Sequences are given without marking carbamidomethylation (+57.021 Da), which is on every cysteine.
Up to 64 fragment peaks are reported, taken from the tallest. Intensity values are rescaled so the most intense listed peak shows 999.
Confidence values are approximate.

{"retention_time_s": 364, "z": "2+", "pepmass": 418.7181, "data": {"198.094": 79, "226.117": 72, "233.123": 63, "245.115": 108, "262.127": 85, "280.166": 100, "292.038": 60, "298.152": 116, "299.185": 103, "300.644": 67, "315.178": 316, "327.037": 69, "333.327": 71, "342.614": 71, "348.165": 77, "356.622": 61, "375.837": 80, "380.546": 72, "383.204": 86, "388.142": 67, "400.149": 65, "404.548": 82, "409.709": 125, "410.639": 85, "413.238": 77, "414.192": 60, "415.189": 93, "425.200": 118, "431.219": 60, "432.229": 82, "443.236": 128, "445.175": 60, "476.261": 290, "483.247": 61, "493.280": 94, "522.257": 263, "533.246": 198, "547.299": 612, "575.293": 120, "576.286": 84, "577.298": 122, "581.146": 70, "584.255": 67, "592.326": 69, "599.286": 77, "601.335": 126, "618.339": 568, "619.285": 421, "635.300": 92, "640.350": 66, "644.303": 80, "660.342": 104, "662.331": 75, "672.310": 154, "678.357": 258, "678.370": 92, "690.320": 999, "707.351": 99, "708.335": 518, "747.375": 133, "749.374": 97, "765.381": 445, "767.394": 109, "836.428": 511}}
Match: ASRPYDK (99%)
PTMs: none; Molecular formula: C36H57N11O12; Calculated mass: 835.4188 Da; Share of listed intensity explained: 45%; Cleavages seen: 6 of 6; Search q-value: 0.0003; Protein: 3-oxoacyl-[acyl-carrier-protein] synthase 2 (CCNA_01750, A0A0H3CA77); Taxon: Caulobacter vibrioides
Peak annotations: 690.320: b6, 547.299: a5, 836.428: p, 765.381: y6, 315.178: b3, 522.257: y4, 678.357: y5, 672.310: b6-H2O, 747.375: y6-H2O, 409.709: p-H2O++, 575.293: b5, 425.200: y3, 298.152: b3-NH3, 245.115: y2-NH3, 660.342: y5-H2O, 383.204: y6++

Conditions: Biological source: Caulobacter vibrioides NA1000. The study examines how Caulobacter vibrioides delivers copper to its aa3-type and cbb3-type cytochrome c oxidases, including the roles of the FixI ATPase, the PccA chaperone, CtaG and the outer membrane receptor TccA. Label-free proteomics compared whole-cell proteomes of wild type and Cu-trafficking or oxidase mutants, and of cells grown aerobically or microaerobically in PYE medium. Protease used: trypsin. Instrument = timsTOF Pro.